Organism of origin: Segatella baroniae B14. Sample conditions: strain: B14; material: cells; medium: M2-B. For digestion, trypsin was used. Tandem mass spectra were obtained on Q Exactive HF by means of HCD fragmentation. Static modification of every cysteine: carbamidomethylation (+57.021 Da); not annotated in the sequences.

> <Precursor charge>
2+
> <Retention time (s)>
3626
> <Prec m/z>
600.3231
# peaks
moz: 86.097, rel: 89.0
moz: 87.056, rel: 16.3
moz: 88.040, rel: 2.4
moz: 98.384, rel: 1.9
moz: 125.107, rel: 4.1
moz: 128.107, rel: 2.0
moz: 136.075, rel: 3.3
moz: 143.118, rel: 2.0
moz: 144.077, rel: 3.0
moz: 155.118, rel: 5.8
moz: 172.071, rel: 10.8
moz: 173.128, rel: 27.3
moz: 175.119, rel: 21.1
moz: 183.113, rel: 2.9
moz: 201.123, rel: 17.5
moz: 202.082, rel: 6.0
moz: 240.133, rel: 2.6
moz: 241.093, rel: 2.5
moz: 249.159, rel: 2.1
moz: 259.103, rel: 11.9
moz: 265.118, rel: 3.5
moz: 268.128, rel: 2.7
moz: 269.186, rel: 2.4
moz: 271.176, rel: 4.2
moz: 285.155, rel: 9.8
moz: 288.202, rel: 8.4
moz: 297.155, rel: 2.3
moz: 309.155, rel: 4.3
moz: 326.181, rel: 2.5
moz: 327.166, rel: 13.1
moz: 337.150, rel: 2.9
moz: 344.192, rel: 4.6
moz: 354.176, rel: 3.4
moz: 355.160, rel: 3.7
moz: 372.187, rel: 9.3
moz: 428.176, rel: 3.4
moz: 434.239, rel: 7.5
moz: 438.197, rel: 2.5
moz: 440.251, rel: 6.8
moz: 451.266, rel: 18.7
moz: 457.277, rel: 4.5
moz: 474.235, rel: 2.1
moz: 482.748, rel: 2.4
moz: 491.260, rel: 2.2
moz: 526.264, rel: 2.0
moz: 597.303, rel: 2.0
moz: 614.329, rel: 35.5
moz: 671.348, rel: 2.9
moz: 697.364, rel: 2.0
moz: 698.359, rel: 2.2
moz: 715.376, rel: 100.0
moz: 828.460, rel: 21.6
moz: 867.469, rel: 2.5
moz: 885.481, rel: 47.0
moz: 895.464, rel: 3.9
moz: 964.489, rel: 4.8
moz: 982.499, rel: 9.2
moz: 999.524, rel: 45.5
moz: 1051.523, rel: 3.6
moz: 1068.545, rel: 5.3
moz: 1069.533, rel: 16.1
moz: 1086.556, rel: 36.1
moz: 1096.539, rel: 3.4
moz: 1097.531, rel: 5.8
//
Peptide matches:
* LSNGLTYYIR (confidence 99%)
Modified residues: none; Calculated mass: 1198.6346 Da; Matched intensity: 86%; Cleavages seen: 9 of 9; Protein match: Peptidase, M16 family (PBR_1208, D8DZ96); Position in protein: 38-47; Protein's organism: Segatella baroniae; Order not shown by the fragments: none
Explained peaks:
86.097  imm. L/I
87.056  imm. N
136.075  imm. Y
144.077  int. NG-CO
172.071  int. NG
173.128  a2+
175.119  y1+
183.113  b2-H2O+
201.123  b2+
202.082  int. SN
241.093  int. SNG-H2O
259.103  int. SNG
265.118  int. TY
271.176  y2-NH3+
285.155  int. NGL
288.202  y2+
297.155  b3-H2O+
344.192  a4+
354.176  b4-H2O+
355.160  b4-NH3+
372.187  b4+
434.239  y3-NH3+
451.266  y3+
491.260  y8-H2O++
597.303  y4-NH3+
614.329  y4+
697.364  y5-H2O+
715.376  y5+
828.460  y6+
867.469  y7-H2O+
885.481  y7+
982.499  y8-NH3+
999.524  y8+
1068.545  y9-H2O+
1069.533  y9-NH3+
1086.556  y9+